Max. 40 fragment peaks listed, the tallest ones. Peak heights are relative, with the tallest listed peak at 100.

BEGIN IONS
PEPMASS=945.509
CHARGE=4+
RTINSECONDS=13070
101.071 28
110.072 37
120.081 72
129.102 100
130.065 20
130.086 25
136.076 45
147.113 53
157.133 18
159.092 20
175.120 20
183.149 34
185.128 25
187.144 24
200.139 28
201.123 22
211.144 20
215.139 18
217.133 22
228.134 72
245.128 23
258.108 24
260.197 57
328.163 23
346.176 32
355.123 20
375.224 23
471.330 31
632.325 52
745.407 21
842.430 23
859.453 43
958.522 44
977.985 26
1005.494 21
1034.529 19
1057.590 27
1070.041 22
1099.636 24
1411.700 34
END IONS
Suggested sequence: KKLTPFTIQENLNLALNSASAIGC[Carbamidomethyl]HVVNIGAEDLK (confidence 0.90)
PTMs: carbamidomethylation on C24
Calculated mass: 3778.0087 Da
Backbone bonds with an ion: 14 of 34
From protein: Plastin-2 (LCP1, P13796)
Location: 183-217
Protein's organism: Homo sapiens
Order not fixed by the main ion series: L3-T4, P5-L14, N17-I22, G23-H25, G30-E32
Ions assigned: 147.113 = y1, 260.197 = y2, 375.224 = y3, 632.325 = y6, 745.407 = y7, 859.453 = y8, 958.522 = y9, 1057.590 = y10, 1411.700 = y13, 977.985 = y19++, 1034.529 = y20++, 1070.041 = y21++, 129.102 = b2++, 471.330 = b4, 130.086 = y1-NH3, 842.430 = y8-NH3, 157.133 = int(LA-CO), 185.128 = int(LA), 187.144 = int(LT-CO), 200.139 = int(NL-CO), 215.139 = int(LT), 217.133 = int(PF-CO), 228.134 = int(NL), 245.128 = int(PF), 258.108 = int(QE), 328.163 = int(TPF-H2O), 346.176 = int(TPF), 101.071 = immonium Q, 110.072 = immonium H, 120.081 = immonium F

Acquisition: Taxon: Homo sapiens. Enzyme: trypsin. These are HCD spectra.